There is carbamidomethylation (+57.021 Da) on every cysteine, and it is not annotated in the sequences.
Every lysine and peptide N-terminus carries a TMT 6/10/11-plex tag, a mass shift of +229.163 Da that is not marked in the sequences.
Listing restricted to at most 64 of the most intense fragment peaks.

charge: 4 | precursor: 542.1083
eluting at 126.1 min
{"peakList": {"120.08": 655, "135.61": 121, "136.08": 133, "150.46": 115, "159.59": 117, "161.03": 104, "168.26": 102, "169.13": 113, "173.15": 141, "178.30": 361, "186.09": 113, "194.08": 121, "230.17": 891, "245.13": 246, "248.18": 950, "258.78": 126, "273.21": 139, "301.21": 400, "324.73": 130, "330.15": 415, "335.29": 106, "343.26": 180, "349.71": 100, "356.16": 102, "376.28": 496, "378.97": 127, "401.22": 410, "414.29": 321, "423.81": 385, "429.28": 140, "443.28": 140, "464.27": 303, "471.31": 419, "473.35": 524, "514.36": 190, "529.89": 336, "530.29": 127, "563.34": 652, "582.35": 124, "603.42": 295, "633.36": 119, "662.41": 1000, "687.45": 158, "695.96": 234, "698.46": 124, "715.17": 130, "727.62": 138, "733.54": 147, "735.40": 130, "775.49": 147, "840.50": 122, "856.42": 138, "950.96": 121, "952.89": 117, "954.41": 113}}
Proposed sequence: AYVVLGQFLVLKK
Conf.: 99%
Molecular formula: C97[13C]12H180N19[15N]3O22
Calculated mass: 2164.3956 Da
Error: +3.9 ppm
Explained intensity: 50%
Bond coverage: 11 of 12
Measured neutral mass: 2164.404 Da
Interpreted peaks: [(376.28, "y1"), (733.54, "y2"), (423.81, "y3(2+)"), (473.35, "y4(2+)"), (529.89, "y5(2+)"), (603.42, "y6(2+)"), (695.96, "y8(2+)"), (301.21, "b1"), (464.27, "b2"), (563.34, "b3"), (662.41, "b4"), (775.49, "b5"), (687.45, "y8-17(2+)"), (273.21, "a1"), (186.09, "int(GQ)"), (120.08, "Imm-F"), (136.08, "Imm-Y"), (230.17, "whole tag")]

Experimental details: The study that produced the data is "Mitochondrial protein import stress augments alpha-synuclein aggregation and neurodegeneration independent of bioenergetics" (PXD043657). The sample is from Mus musculus. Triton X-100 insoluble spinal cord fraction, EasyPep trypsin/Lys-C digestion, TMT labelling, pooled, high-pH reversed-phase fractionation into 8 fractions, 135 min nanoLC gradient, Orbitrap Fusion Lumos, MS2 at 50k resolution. Experimental condition: material: spinal cord, Triton X-100 insoluble fraction; extract: 0.5% Triton X-100 insoluble fraction. Protein digestion was performed with trypsin. What were the spectra measured on? Orbitrap Fusion Lumos.